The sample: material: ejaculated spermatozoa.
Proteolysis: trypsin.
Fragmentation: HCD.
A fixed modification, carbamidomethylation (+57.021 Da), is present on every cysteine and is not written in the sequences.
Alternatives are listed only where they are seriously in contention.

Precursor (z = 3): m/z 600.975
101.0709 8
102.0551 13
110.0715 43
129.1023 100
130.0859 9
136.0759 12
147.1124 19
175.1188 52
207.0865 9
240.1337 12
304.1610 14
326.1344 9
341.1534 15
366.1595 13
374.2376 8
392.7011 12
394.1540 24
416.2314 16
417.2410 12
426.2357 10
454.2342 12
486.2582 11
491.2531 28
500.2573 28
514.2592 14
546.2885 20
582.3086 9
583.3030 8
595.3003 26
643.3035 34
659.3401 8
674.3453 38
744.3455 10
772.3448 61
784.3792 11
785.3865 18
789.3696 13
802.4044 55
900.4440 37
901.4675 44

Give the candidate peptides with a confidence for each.
- RVEEEEKVQQEIER (prob. 0.99)

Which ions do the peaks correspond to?
175.1188 -> y1; 304.1610 -> y2; 417.2410 -> y3; 546.2885 -> y4; 674.3453 -> y5; 802.4044 -> y6; 901.4675 -> y7; 514.2592 -> b4; 643.3035 -> b5; 772.3448 -> b6; 900.4440 -> b7; 500.2573 -> b8++; 392.7011 -> y6-H2O++; 491.2531 -> b8-H2O++; 744.3455 -> a6; 595.3003 -> precursor-NH3+++; 486.2582 -> EEKV internal; 101.0709 -> Q immonium; 102.0551 -> E immonium

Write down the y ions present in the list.
y1, y2, y3, y4, y5, y6 and y7.

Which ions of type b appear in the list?
b4, b5, b6, b7 and b8.

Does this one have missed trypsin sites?
2, namely after R1 and K7.